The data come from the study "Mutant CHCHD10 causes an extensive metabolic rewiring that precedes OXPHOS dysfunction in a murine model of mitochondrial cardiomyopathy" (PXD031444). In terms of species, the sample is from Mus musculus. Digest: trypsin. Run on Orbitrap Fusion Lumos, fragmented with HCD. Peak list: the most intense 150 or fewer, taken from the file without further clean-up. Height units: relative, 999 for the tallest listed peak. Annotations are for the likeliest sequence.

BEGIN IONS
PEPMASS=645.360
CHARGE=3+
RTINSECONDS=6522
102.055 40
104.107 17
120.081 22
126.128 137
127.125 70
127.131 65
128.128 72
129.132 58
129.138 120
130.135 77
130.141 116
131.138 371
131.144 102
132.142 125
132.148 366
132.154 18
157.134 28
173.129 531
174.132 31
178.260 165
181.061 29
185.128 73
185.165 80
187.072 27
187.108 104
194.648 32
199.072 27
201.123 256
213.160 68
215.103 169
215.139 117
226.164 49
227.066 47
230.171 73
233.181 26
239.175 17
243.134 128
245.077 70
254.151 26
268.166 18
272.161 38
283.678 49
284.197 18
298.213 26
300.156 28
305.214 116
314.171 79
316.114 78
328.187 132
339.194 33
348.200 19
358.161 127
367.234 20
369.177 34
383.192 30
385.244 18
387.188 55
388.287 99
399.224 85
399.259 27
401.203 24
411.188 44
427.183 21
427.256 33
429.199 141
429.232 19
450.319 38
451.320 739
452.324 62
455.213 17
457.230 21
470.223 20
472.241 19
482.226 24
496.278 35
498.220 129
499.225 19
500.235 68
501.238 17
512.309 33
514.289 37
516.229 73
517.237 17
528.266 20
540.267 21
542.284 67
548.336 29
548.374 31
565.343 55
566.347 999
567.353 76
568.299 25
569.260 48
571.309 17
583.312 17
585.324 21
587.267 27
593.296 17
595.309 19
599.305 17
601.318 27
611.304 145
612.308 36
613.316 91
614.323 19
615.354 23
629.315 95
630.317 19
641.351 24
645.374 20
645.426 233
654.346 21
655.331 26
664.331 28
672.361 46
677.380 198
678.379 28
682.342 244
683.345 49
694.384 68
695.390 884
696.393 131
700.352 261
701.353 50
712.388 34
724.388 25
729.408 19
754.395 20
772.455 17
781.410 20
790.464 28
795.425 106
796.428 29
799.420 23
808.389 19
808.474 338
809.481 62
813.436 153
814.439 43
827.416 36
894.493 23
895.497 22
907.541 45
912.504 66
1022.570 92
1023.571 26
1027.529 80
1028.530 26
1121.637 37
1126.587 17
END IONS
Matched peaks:
102.06,E immonium
126.13,tag reporter
127.13,tag reporter
127.13,tag reporter
128.13,tag reporter
129.13,tag reporter
129.14,tag reporter
130.14,tag reporter
130.14,tag reporter
131.14,tag reporter
131.14,tag reporter
132.14,tag reporter
132.15,tag reporter
132.15,tag reporter
157.13,internal LA-CO
173.13,a2
174.13,a2 13C
185.13,internal LA
185.17,internal LV-CO
187.07,internal AD
187.11,internal VD-CO
201.12,b2
213.16,internal LV
215.10,internal VD
215.14,internal EL-CO
226.16,y1²⁺
227.07,internal DE-H2O
243.13,internal EL
245.08,internal DE
254.15,b3-H2O
272.16,b3
283.68,y2²⁺
284.20,internal ALV
298.21,internal LAL
300.16,internal LAD
305.21,cleaved tag
314.17,internal ELA
316.11,internal ADE
328.19,internal LVD
339.19,y3-H2O²⁺
348.20,y3²⁺
358.16,internal DEL
369.18,b4-H2O
387.19,b4
399.22,internal ALVD
427.26,internal ELAL
429.20,internal LADE
451.32,y1
452.32,y1 13C
457.23,internal DVLE
498.22,b5-H2O
499.23,b5-H2O 13C
516.23,b5
548.34,y2-H2O
566.35,y2
567.35,y2 13C
601.32,a6
611.30,b6-H2O
612.31,b6-H2O 13C
629.32,b6
630.32,b6 13C
672.36,a7
677.38,y3-H2O
678.38,y3-H2O 13C
682.34,b7-H2O
683.35,b7-H2O 13C
695.39,y3
696.39,y3 13C
700.35,b7
701.35,b7 13C
790.46,y4-H2O
795.43,b8-H2O
796.43,b8-H2O 13C
808.47,y4
809.48,y4 13C
813.44,b8
814.44,b8 13C
894.49,b9-H2O
895.50,b9-H2O 13C
907.54,y5
912.50,b9
1022.57,y6
1023.57,y6 13C
1027.53,b10
1028.53,b10 13C
1121.64,y7
Proposed peptides:
#1 SLADELALVDVLEDK[TMTpro] 99%
Chemical formula: C79[13C]7H145N17[15N]2O30
Bond coverage: 13 of 14
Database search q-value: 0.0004
Neutral mass: 1933.058 Da
Order not fixed by the main ion series: S1-L2